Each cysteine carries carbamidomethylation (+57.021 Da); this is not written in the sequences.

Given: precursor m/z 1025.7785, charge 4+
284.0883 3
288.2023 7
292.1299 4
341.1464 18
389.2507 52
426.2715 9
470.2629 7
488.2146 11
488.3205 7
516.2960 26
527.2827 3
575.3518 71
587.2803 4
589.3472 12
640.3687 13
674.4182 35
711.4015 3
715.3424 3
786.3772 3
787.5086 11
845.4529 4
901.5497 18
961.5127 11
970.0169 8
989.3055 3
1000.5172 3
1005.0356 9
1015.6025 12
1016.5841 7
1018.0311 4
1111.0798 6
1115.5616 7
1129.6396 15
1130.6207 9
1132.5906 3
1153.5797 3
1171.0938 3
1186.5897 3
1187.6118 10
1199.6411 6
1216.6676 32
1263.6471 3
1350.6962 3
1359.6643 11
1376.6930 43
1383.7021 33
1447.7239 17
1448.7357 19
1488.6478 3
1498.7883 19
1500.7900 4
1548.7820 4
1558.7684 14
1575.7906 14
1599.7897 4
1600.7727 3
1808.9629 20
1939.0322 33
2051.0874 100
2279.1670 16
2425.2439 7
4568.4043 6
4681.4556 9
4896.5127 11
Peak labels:
ion	m/z
y2	288.2023
y3	389.2507
y4	488.3205
y5	575.3518
y6	674.4182
y7	787.5086
y8	901.5497
y9	1015.6025
y10	1129.6396
y11	1216.6676
y12	1376.6930
y14	1575.7906
b6	640.3687
b11	1187.6118
b12	1350.6962
b13	1447.7239
b17	1939.0322
b17 2+	970.0169
b20	2279.1670
y11-NH3	1199.6411
y12-NH3	1359.6643
y14-NH3	1558.7684
y25-NH3 2+	1448.7357
b17-NH3 2+	961.5127
int(PEN)	341.1464
int(LIDQ)	470.2629
int(PENF)	488.2146
int(PENFV)	587.2803
int(PHQLL)	589.3472
int(PENFVQ)	715.3424
ID: ILIDQGLADTFYPHQLLPENFVQACSNNNLVSVTLR
Confidence: 0.99
Could also be: nothing close
Modifications: only the fixed ones | Molecular formula: C183H287N49O56S | Calculated mass: 4099.0837 Da | Precursor error: +0.3 ppm | Matched intensity: 61% | Bond coverage: 18 of 35 | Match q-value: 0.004 | From protein: S-formylglutathione hydrolase (NEMVEDRAFT_v1g243067, A7S5U3) | Residues: 218-253 | Neutral mass: 4099.085 Da | Stretches of unproven order: I1-G6, L7-F11, H14-L17, P18-N20, F21-V22, Q23-A24, L35-R36

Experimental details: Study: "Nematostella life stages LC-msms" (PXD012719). The sample was obtained from Nematostella vectensis. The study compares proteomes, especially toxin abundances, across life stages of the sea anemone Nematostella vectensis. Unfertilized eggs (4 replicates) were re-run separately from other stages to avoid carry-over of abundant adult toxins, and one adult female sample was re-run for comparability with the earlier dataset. Protein cleavage by trypsin. MS used: Q Exactive. Processing: isotope clusters collapsed and converted to charge 1; other peaks left as measured.